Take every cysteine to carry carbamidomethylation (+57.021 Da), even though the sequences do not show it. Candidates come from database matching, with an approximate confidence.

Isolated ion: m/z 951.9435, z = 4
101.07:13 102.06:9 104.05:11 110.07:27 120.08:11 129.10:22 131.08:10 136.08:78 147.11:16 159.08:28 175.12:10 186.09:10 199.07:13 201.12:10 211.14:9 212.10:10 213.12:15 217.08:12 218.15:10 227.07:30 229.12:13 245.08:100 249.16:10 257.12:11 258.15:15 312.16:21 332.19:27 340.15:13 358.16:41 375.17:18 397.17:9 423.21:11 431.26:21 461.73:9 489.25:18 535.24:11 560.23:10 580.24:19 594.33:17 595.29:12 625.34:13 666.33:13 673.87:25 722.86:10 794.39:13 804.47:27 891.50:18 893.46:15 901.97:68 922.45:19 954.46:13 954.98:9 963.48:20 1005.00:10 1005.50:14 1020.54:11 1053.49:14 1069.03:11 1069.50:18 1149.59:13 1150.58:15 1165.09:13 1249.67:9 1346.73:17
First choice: no confident match
Observed mass: 3803.745 Da

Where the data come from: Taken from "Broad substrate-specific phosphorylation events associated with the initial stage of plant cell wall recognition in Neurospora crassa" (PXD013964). Organism(s): Neurospora crassa. The sample: strain: FGSC 2489; genotype: wild type; medium: Vogel's salts, pre-grown on 2% sucrose; treatment: glucomannodextrins; dose: 2 mM; time: 2 minute; extract: IMAC phosphopeptide enrichment. Instrument of acquisition: Q Exactive.